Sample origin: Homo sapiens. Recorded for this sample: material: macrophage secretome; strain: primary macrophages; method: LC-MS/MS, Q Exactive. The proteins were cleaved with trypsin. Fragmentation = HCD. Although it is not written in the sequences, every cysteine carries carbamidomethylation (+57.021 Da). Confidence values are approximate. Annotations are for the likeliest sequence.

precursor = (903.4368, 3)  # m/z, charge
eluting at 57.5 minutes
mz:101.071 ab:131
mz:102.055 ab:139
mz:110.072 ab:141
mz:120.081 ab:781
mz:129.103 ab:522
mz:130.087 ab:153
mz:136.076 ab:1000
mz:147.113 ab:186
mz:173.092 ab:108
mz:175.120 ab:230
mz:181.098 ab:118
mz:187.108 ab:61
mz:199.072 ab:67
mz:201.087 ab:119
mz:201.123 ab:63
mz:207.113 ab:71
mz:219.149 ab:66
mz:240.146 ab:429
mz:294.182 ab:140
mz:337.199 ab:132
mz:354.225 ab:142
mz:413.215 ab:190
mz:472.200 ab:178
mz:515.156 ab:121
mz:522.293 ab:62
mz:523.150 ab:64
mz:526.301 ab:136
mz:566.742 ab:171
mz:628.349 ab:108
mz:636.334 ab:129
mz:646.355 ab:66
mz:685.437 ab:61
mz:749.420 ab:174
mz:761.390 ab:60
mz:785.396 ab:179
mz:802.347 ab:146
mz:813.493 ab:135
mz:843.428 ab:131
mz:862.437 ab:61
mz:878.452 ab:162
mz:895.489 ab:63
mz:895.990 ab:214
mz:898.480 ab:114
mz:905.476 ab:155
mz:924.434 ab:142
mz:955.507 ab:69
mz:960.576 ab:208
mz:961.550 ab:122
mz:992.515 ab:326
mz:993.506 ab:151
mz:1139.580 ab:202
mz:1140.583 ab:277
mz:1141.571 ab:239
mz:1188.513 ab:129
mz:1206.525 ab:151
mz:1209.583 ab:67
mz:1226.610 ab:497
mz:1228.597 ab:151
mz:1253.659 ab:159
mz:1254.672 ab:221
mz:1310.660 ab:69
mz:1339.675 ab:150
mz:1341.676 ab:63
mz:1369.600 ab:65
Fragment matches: 147.113 = y1; 294.182 = y2; 522.293 = y4; 636.334 = y5; 749.420 = y6; 878.452 = y7; 992.515 = y8; 1139.580 = y9; 1226.610 = y10; 1339.675 = y11; 201.087 = b2; 646.355 = b6; 761.390 = b7; 862.437 = b8; 1206.525 = b12; 1369.600 = b13; 129.103 = y1-H2O; 130.087 = y1-NH3; 1209.583 = y10-NH3; 628.349 = b6-H2O; 566.742 = b11-NH3^2+; 1188.513 = b12-H2O; 102.055 = a1; 173.092 = a2; 201.123 = int. IS; 120.081 = immonium F; 136.076 = immonium Y; 1140.583 = y9 13C
Candidate sequences:
1. EAFAKVDTDGN[Deamidated]GYISFNELNDLFK	almost certain, 99%
Calculated monoisotopic mass: 2707.2653 Da; Precursor error: +8.6 ppm; Share of listed intensity explained: 54%; Cleavages seen: 15 of 23; Organism: Homo sapiens; Observed mass: 2707.289 Da; Order not shown by the fragments: E1-A2, F3-V6, D9-G12, D21-L22